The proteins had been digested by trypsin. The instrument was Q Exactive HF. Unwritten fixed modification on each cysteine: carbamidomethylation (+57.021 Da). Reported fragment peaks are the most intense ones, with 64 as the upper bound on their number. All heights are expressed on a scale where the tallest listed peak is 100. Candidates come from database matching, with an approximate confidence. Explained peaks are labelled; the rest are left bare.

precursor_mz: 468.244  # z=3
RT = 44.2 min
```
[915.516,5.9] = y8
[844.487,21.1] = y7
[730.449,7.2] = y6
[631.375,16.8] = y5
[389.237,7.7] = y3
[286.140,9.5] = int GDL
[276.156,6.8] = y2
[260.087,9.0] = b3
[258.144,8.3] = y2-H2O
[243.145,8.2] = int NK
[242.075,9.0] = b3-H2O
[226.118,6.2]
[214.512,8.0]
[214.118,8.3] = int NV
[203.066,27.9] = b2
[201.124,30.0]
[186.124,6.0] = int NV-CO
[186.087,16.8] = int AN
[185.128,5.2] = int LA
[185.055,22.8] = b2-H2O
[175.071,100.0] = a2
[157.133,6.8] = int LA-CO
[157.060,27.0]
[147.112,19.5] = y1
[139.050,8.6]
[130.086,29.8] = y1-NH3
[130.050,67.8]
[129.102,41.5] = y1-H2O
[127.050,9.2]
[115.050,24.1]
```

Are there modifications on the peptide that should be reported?
Modifications to report: none.

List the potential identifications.
DSGDLANVNKLEK [99%]